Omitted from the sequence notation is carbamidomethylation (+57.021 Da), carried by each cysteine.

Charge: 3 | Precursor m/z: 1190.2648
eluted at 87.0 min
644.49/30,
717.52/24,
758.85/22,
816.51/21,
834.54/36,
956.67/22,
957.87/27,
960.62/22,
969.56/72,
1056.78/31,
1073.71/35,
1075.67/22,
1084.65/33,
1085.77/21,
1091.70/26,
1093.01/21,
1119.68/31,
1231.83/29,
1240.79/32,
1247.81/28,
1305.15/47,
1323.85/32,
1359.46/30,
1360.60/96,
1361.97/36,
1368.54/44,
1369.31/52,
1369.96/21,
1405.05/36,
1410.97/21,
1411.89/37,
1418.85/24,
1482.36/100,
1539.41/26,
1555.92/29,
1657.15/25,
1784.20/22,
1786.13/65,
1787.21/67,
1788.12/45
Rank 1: E[Methyl]CVGFGAVQEVPVGLVQPASAVLYDYYNPERK
Chance of being right: 35%
Also possible: none
Fragment matches: 969.56: y7, 1084.65: y8, 1247.81: y9, 1360.60: y10, 1786.13: y15, 957.87: y16++, 1368.54: y24++, 834.54: b8, 1091.70: b10, 644.49: b12++, 1784.20: b17, 717.52: b7-H2O, 816.51: b8-H2O, 1085.77: y8 isotope, 1787.21: y15 isotope

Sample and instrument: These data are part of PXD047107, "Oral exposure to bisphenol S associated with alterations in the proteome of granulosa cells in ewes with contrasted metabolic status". Sample species: Ovis aries. Sample details: strain: Ile-de-France; material: granulosa cells from preovulatory follicles; fraction: gel band 3. Protease for the digest: trypsin. Instrument of acquisition: LTQ Orbitrap Velos. Expect fragment mass errors of up to 0.5 m/z.